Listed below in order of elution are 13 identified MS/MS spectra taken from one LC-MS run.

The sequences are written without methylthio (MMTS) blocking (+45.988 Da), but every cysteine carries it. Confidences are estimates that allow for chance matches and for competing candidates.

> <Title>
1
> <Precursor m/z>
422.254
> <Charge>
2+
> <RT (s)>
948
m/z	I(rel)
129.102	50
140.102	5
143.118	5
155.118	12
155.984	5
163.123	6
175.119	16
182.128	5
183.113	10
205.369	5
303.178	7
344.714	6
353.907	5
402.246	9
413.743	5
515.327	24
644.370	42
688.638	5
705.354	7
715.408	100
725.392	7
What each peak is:
y1	175.119
b2-H2O	182.128
b2-NH3	183.113
y2	303.178
y3	402.246
precursor-NH3++	413.743
y4	515.327
y5	644.370
y6	715.408
Peptide call: KAELVQR, 99%
Molecular formula: C36H66N12O11
Monoisotopic mass: 842.4974 Da
Measured neutral mass: 842.493 Da

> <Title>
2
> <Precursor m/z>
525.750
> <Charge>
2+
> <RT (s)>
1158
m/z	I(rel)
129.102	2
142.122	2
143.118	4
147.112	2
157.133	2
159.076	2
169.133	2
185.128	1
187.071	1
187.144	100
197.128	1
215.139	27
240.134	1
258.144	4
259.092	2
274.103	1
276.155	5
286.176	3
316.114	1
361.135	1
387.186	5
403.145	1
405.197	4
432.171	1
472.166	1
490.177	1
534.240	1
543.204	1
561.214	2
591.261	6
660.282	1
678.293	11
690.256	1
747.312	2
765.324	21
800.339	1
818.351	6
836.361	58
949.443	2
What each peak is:
y1-H2O	129.102
y1	147.112
internal LA-CO	157.133
internal AS	159.076
internal LA	185.128
internal GE	187.071
a2	187.144
b2-H2O	197.128
b2	215.139
y2-H2O	258.144
internal EE	259.092
internal SGE	274.103
y2	276.155
b3	286.176
internal GEE	316.114
internal SSGE	361.135
y3-H2O	387.186
internal SGEE	403.145
y3	405.197
y4	534.240
y5	591.261
y6-H2O	660.282
y6	678.293
y7-H2O	747.312
y7	765.324
y8-H2O	818.351
y8	836.361
y9	949.443
Peptide call: TLASSGEEEK, 99%
Molecular formula: C42H71N11O20
Monoisotopic mass: 1049.4877 Da
Measured neutral mass: 1049.485 Da

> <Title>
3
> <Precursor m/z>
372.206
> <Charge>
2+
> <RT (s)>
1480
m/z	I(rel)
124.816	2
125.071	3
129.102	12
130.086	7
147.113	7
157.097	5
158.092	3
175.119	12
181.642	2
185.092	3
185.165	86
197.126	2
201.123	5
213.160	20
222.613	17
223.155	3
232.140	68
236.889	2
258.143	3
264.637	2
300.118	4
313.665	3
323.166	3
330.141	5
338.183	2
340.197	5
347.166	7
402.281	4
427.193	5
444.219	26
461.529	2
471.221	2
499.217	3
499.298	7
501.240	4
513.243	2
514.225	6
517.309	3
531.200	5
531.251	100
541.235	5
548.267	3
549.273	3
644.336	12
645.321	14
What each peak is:
internal SP-CO	157.097
y1-NH3	158.092
y1	175.119
internal SP	185.092
a2	185.165
internal IS	201.123
b2	213.160
y4++	222.613
y2	232.140
internal SPD	300.118
y6-H2O++	313.665
y3-NH3	330.141
y3	347.166
y4-NH3	427.193
y4	444.219
y5-H2O	513.243
y5-NH3	514.225
y5	531.251
y6	644.336
Peptide call: VISPDGR, 98%
Molecular formula: C31H54N10O11
Monoisotopic mass: 742.3974 Da
Measured neutral mass: 742.397 Da

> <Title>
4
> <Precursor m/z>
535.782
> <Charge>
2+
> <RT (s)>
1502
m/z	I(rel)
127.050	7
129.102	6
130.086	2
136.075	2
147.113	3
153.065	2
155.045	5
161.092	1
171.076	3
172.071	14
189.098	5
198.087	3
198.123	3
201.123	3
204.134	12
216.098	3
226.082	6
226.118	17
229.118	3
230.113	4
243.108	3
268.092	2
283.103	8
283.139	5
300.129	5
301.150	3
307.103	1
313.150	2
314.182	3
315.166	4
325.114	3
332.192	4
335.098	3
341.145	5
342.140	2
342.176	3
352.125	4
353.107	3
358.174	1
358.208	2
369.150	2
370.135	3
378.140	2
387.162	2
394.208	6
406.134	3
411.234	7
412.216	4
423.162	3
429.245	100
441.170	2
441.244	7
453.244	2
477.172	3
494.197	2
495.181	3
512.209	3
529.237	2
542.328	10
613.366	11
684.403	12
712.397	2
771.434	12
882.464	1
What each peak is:
y1-H2O	129.102
y1-NH3	130.086
y1	147.113
b2-NH3	155.045
b2	172.071
internal QS-H2O	198.087
internal PQ-CO	198.123
y2	204.134
internal QS	216.098
internal PQ	226.118
internal SAA	230.113
internal NQ	243.108
b3-NH3	283.103
internal PQG	283.139
b3	300.129
y3-H2O	314.182
y3-NH3	315.166
y3	332.192
internal QSAA	358.174
b4-H2O	369.150
b4-NH3	370.135
b4	387.162
y4-H2O	411.234
y4-NH3	412.216
y4	429.245
b5-NH3	441.170
y9-H2O++	441.244
b6-NH3	512.209
b6	529.237
y5	542.328
y6	613.366
y7	684.403
y8	771.434
y9-NH3	882.464
Peptide call: GNQSAAIPQGK, 99%
Molecular formula: C44H75N15O16
Monoisotopic mass: 1069.5516 Da
Measured neutral mass: 1069.549 Da

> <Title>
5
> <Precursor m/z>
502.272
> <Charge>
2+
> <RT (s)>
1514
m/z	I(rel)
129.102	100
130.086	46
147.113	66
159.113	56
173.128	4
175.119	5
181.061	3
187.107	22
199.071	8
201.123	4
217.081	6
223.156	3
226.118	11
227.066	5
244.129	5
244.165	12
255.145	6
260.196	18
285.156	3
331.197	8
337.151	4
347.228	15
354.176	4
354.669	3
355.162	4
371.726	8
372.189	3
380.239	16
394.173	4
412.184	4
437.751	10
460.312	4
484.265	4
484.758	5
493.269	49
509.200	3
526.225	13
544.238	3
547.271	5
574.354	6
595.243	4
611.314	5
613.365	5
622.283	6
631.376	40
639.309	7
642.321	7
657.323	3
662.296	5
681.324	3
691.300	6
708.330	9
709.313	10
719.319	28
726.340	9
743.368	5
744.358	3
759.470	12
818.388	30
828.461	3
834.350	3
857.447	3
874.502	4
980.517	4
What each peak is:
y1-H2O	129.102
y1-NH3	130.086
y1	147.113
internal LS-CO	173.128
internal LS	201.123
a2	217.081
b2-H2O	227.066
internal DK	244.129
y2	260.196
internal GNL	285.156
y3	347.228
b3-H2O	355.162
y7-NH3++	371.726
internal GNLS	372.189
y7++	380.239
b4-H2O	412.184
y8++	437.751
y4	460.312
precursor-H2O++	493.269
b5-H2O	526.225
b5	544.238
y5	574.354
y6-H2O	613.365
y6	631.376
b6-H2O	639.309
b6	657.323
b7-H2O	726.340
y7	759.470
y8	874.502
Peptide call: EDKGNLSLK, 99%
Molecular formula: C42H74N12O16
Monoisotopic mass: 1002.5346 Da
Measured neutral mass: 1002.529 Da

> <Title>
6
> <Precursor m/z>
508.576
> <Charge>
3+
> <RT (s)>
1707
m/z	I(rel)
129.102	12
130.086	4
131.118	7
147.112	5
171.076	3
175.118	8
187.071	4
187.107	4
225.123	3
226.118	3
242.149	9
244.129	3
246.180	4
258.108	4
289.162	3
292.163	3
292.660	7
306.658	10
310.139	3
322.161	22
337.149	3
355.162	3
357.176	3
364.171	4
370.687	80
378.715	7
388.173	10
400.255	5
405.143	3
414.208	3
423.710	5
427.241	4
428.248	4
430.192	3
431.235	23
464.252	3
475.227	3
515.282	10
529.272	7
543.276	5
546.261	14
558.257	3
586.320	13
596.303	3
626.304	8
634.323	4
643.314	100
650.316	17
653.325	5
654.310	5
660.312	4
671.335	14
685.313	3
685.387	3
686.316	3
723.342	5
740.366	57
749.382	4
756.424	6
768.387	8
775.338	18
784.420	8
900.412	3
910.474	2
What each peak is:
y1-H2O	129.102
y1-NH3	130.086
y1	147.112
y2	246.180
b6++	388.173
y4-CH4SO	400.255
y4	464.252
b4	529.272
y6-CH4SO	586.320
y6	650.316
b5	660.312
y7-CH4SO	685.387
y7	749.382
b6	775.338
Peptide call: RKEDMDVGEAM(ox)VK, 90%
Molecular formula: C61H106N18O23S2
Monoisotopic mass: 1522.7120 Da
Measured neutral mass: 1522.706 Da

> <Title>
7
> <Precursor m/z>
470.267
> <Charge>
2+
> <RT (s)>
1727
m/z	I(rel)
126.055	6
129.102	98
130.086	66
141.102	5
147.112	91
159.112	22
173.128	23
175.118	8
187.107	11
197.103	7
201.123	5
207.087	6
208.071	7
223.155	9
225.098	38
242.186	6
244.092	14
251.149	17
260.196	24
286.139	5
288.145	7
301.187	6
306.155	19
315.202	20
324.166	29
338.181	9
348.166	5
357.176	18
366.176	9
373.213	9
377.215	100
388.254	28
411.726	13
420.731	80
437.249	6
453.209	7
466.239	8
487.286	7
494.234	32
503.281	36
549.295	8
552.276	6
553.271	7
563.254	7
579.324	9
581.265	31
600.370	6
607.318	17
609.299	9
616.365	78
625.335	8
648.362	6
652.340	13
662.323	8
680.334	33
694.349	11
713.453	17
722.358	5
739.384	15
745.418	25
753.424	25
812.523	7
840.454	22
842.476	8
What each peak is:
y1-H2O	129.102
y1-NH3	130.086
y1	147.112
a2	159.112
b2	187.107
internal SH-CO	197.103
internal SH-H2O	207.087
internal HL-CO	223.155
internal SH	225.098
y2-H2O	242.186
internal DGA	244.092
internal HL	251.149
y2	260.196
internal LDG	286.139
b3-H2O	306.155
b3	324.166
internal SHL	338.181
internal LDGA	357.176
internal HLD	366.176
y7++	377.215
y4	388.254
y8-H2O++	411.726
y8++	420.731
b4	437.249
internal SHLD	453.209
y5	503.281
b5	552.276
b6	609.299
y6	616.365
a7	652.340
b7-H2O	662.323
b7	680.334
y7	753.424
y8	840.454
Peptide call: VSHLDGALK, 99%
Molecular formula: C41H70N12O13
Monoisotopic mass: 938.5185 Da
Measured neutral mass: 938.519 Da
Another precursor seems to contribute: KVIITAPAK [z=2] - y3 315.202, y5 487.286, y6 600.370, y7 713.453, y8 812.523

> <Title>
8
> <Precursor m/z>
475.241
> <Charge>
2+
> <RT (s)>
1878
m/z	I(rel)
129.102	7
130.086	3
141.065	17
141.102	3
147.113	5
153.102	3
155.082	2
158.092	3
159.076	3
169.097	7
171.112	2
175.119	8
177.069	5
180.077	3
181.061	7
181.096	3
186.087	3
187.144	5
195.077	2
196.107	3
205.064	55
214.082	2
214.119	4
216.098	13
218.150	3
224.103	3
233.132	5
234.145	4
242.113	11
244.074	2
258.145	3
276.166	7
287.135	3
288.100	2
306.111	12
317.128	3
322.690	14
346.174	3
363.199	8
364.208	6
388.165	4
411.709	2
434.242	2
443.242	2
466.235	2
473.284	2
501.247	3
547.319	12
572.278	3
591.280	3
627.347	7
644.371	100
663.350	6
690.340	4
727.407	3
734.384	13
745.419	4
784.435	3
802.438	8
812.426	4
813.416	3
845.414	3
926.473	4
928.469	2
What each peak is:
b2-CH4SO	141.065
internal PA-CO	141.102
y1-NH3	158.092
internal GT	159.076
internal PA	169.097
y1	175.119
a2	177.069
b2	205.064
b3-CH4SO	242.113
b3-H2O	288.100
b3	306.111
y6++	322.690
y3-NH3	346.174
y3	363.199
y7-H2O++	364.208
precursor-CH4SO++	443.242
precursor-H2O++	466.235
y5	547.319
y6-NH3	627.347
y6	644.371
y7-H2O	727.407
y7	745.419
y8-H2O	784.435
y8	802.438
Peptide call: M(ox)GTPALTSR, 99%
Molecular formula: C38H68N12O14S
Monoisotopic mass: 948.4699 Da
Measured neutral mass: 948.467 Da

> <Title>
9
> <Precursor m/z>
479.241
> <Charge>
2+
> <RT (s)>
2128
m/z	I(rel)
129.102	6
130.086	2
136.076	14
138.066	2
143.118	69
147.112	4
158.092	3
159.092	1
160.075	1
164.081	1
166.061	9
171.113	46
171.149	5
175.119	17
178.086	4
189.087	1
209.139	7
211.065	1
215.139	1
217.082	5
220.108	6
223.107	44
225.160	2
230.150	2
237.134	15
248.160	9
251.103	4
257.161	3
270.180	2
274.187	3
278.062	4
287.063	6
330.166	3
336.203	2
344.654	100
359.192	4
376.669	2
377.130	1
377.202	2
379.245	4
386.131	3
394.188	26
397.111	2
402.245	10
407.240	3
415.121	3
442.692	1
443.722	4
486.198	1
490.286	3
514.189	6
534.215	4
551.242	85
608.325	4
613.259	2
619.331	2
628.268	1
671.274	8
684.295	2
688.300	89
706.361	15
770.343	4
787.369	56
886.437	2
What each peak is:
a2	143.118
y1-NH3	158.092
b2	171.113
y1	175.119
internal VH-CO	209.139
internal VH	237.134
y2-NH3	257.161
b3	270.180
y2	274.187
internal CQ	278.062
internal HC	287.063
internal VVH	336.203
y5++	344.654
internal CQV	377.130
a4	379.245
internal VHC	386.131
y6++	394.188
y3	402.245
b4	407.240
internal HCQ	415.121
y7++	443.722
internal VHCQ	514.189
y4-NH3	534.215
y4	551.242
y5-NH3	671.274
b6	684.295
y5	688.300
y6-NH3	770.343
y6	787.369
y7	886.437
Peptide call: AVVHCQVR, 99%
Molecular formula: C39H68N14O10S2
Monoisotopic mass: 956.4684 Da
Measured neutral mass: 956.467 Da

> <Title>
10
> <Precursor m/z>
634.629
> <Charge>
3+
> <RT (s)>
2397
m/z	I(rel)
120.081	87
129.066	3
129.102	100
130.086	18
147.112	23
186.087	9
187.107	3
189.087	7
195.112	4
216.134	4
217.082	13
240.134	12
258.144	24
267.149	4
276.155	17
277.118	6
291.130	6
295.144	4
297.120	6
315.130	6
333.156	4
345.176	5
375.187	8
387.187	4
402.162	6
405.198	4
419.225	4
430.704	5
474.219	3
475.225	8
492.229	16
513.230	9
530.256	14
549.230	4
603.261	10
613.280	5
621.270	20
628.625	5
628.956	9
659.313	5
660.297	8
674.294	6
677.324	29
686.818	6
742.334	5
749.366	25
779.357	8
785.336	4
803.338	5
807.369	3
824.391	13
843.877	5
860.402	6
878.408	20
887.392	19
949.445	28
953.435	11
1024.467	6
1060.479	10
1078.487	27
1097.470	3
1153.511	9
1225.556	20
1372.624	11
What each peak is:
immonium F	120.081
y1-H2O	129.102
y1-NH3	130.086
y1	147.112
internal GQ	186.087
internal SE-CO	189.087
b2	216.134
internal SE	217.082
y2-H2O	258.144
internal FF-CO	267.149
y2	276.155
internal FE	277.118
internal FF	295.144
internal EGQ-H2O	297.120
internal EGQ	315.130
internal GQF	333.156
b3	345.176
y6++	375.187
y3-H2O	387.187
internal SEGQ	402.162
y3	405.198
y7-H2O++	430.704
y4-H2O	474.219
y8++	475.225
y4	492.229
b5-NH3	513.230
b5	530.256
y5-H2O	603.261
y10++	613.280
y5	621.270
precursor-H2O+++	628.625
precursor-NH3+++	628.956
b6-H2O	659.313
b6-NH3	660.297
b6	677.324
y11++	686.818
y12-NH3++	742.334
y6	749.366
y13++	779.357
b7-NH3	807.369
b7	824.391
y14++	843.877
y7-H2O	860.402
y7	878.408
y15++	887.392
y8	949.445
b8	953.435
b9	1024.467
y9-H2O	1060.479
y9	1078.487
b10	1153.511
y10	1225.556
y11	1372.624
Peptide call: KSEGQFFEAEKESEEK, 99%
Molecular formula: C82H124N20O32
Monoisotopic mass: 1900.8691 Da
Measured neutral mass: 1900.865 Da

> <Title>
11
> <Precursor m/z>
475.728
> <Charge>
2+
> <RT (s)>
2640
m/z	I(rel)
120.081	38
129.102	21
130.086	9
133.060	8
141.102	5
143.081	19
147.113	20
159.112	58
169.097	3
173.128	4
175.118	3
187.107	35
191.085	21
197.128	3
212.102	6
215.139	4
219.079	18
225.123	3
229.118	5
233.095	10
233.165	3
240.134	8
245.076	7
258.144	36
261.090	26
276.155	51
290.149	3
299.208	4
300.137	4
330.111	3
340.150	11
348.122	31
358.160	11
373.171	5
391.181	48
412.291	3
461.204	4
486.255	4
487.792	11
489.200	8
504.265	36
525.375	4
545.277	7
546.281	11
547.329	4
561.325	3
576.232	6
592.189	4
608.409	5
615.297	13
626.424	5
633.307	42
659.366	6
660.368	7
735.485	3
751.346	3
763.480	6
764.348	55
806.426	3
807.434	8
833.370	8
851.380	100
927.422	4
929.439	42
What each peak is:
y1-H2O	129.102
y1-NH3	130.086
y1	147.113
a2	159.112
b2-H2O	169.097
b2	187.107
internal SM-CO	191.085
internal SM	219.079
internal ID	229.118
internal ME-CO	233.095
internal DE	245.076
y2-H2O	258.144
internal ME	261.090
y2	276.155
a3	290.149
b3-H2O	300.137
internal SME-H2O	330.111
internal EID-H2O	340.150
internal SME	348.122
internal EID	358.160
y3-H2O	373.171
y3	391.181
internal SMEI	461.204
y4-H2O	486.255
internal MEID	489.200
y4	504.265
y5-H2O	615.297
y5	633.307
y6	764.348
y7-H2O	833.370
y7	851.380
Peptide call: VSMEIDEK, 99%
Molecular formula: C39H67N9O16S
Monoisotopic mass: 949.4426 Da
Measured neutral mass: 949.441 Da

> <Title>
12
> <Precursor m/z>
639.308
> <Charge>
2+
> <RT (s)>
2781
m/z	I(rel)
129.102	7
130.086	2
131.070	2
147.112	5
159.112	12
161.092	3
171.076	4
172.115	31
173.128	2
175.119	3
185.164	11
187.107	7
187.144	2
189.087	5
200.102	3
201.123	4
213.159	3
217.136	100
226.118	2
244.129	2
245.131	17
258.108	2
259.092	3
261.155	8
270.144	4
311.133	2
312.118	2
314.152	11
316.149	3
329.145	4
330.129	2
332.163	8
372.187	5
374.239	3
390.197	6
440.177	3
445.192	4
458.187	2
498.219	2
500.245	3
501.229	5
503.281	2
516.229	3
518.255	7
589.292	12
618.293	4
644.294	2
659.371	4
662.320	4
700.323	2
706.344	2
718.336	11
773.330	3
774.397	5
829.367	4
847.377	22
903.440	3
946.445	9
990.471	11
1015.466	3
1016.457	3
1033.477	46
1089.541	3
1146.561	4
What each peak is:
y1-H2O	129.102
y1-NH3	130.086
y1	147.112
internal SV-CO	159.112
internal IS-CO	173.128
internal SV	187.107
internal AQ	200.102
internal IS	201.123
a2	217.136
y2-NH3	244.129
b2	245.131
internal QE	258.108
internal EE	259.092
y2	261.155
internal EAQ-H2O	311.133
internal EEA-H2O	312.118
b3-H2O	314.152
internal SVE	316.149
internal EAQ	329.145
internal EEA	330.129
b3	332.163
y3-H2O	372.187
y3	390.197
internal SVEE	445.192
internal EEAQ	458.187
y4-H2O	500.245
y4-NH3	501.229
y4	518.255
y5	589.292
y6-H2O	700.323
y6	718.336
y7-H2O	829.367
y7	847.377
y8	946.445
y9-H2O	1015.466
y9-NH3	1016.457
y9	1033.477
y10	1146.561
Peptide call: MISVEEAQENK, 90%
Molecular formula: C52H88N14O21S
Monoisotopic mass: 1276.5969 Da
Measured neutral mass: 1276.601 Da

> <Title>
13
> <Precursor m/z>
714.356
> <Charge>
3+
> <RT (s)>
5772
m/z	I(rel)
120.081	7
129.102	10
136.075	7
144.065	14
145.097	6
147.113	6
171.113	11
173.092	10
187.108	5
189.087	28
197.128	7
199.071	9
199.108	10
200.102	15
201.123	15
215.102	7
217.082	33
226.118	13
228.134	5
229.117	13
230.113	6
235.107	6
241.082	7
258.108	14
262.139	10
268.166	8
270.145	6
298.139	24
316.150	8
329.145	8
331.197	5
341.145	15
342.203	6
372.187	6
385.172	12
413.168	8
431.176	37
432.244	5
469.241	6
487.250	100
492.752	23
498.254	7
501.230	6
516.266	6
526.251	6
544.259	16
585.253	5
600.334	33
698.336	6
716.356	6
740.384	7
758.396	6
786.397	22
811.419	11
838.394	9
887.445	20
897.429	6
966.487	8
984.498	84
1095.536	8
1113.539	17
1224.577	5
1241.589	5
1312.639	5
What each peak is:
y1-H2O	129.102
internal TA-CO	145.097
y1	147.113
internal PT-CO	171.113
internal TA	173.092
internal VD-CO	187.108
a2	189.087
b2-H2O	199.071
internal PT	199.108
internal AQ	200.102
internal TV	201.123
internal VD	215.102
b2	217.082
internal PQ	226.118
internal DI	229.117
internal QE-CO	230.113
internal QE	258.108
y2	262.139
internal PTA	270.145
b3-H2O	298.139
b3	316.150
internal AQE	329.145
internal PQD	341.145
internal DIL	342.203
y3-H2O	372.187
internal PTAD	385.172
b4-H2O	413.168
b4	431.176
y4-H2O	469.241
y4	487.250
y9++	492.752
internal PTADL	498.254
a5	516.266
b5-H2O	526.251
b5	544.259
y5	600.334
y6-NH3	698.336
b7-H2O	740.384
b7	758.396
y7	786.397
b8-H2O	811.419
y8	887.445
y9-H2O	966.487
y9	984.498
y10-H2O	1095.536
y10	1113.539
y11-NH3	1224.577
y11	1241.589
y12	1312.639
Peptide call: DTVDILTAAQEPTADLPQDK, 99%
Molecular formula: C91H149N23O36
Monoisotopic mass: 2140.0536 Da
Measured neutral mass: 2140.046 Da

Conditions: Biological source: Marchantia polymorpha. Proteins were proteolysed with trypsin. Mass spectrometer: Orbitrap Exploris 480. Fragmentation method: HCD.